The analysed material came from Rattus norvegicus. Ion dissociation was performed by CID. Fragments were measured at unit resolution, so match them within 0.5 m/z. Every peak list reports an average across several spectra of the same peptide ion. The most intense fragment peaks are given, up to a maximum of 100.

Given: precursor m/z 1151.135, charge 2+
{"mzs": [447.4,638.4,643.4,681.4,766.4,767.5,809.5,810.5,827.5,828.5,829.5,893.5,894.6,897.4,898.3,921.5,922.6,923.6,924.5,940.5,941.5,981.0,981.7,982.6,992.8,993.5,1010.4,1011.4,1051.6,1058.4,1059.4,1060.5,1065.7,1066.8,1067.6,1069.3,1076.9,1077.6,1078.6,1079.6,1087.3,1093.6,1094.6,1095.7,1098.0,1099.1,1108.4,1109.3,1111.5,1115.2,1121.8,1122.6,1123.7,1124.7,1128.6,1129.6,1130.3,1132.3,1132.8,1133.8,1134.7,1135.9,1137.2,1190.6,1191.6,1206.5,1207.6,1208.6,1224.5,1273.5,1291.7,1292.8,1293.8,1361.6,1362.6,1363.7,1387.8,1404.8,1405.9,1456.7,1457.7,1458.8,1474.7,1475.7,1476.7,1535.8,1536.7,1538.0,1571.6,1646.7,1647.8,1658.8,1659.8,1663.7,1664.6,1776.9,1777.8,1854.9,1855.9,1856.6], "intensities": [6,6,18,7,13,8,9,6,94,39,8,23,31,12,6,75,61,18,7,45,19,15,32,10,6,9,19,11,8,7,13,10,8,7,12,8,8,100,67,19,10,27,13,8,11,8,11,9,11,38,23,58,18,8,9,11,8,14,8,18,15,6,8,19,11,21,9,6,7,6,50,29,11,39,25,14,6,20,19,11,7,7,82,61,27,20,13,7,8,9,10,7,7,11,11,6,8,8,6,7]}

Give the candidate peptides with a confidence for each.
PAGDALLQMITIHLPSPVTAQK
P(correct): 0.98

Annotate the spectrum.
  447.4 y4
  643.4 y6
  827.5 y8
  940.5 y9
  1077.6 y10
  1190.6 y11
  1291.7 y12
  1404.8 y13
  1535.8 y14
  1776.9 y16
  981.0 y18^2+
  638.4 b7
  766.4 b8
  897.4 b9
  1010.4 b10
  1111.5 b11
  1224.5 b12
  1361.6 b13
  681.4 b13^2+
  1474.7 b14
  1658.8 b16
  1854.9 b18
  809.5 y8-H2O
  1387.8 y13-NH3
  993.5 b10-NH3
  1456.7 b14-H2O
  1093.6 b11-H2O or y21-H2O^2+
  767.5 b8 iso1
  828.5 y8 iso1
  898.3 b9 iso1
  941.5 y9 iso1
  1011.4 b10 iso1
  1078.6 y10 iso1
  1191.6 y11 iso1
  1292.8 y12 iso1
  1362.6 b13 iso1
  1405.9 y13 iso1
  1475.7 b14 iso1
  1536.7 y14 iso1
  1659.8 b16 iso1
  1777.8 y16 iso1
  1855.9 b18 iso1